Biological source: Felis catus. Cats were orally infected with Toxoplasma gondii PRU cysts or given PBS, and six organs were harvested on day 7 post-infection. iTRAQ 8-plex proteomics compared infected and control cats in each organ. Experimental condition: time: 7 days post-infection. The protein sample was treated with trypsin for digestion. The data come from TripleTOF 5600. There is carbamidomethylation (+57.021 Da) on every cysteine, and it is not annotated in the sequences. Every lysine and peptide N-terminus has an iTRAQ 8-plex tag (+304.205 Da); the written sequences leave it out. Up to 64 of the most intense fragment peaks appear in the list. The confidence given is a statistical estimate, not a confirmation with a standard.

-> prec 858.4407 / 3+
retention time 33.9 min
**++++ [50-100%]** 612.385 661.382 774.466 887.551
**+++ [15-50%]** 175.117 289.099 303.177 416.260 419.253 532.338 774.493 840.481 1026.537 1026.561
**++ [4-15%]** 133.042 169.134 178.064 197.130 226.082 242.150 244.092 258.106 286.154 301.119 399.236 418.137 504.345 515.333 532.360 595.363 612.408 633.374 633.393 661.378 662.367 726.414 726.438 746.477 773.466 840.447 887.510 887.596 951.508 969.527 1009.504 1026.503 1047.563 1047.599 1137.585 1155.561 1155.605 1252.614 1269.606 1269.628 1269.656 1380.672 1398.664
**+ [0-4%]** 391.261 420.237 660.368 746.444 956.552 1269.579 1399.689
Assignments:
661.382 b3
774.466 b4
887.551 b5
612.385 y5
419.253 b1
532.338 b2
1026.537 y9
416.260 y3
303.177 y2
175.117 y1
840.481 y7
289.099 CQ internal
504.345 a2
1155.561 y10
1269.628 y11
726.414 y6
418.137 CQE internal
133.042 immonium C(cam)
286.154 y2-17
969.527 y8
595.363 y5-17
1047.563 b6
226.082 EN-18 internal
633.393 a3
1380.672 y12-18
1009.504 y9-17
169.134 PV-28 internal
1252.614 y11-17
1137.585 y10-18
244.092 EN internal
399.236 y3-17
1398.664 y12
197.130 PV internal
515.333 y4
951.508 y8-18
242.150 LQ internal
258.106 QE internal
391.261 a1
Proposed peptides:
1) NIELICQENEGENNPVLQR (almost certain)
PTMs: only the fixed ones
Elemental formula: C100[13C]7H177N32[15N]O38S
Error: +5.6 ppm
Matched intensity: 76%
Order taken from the database: none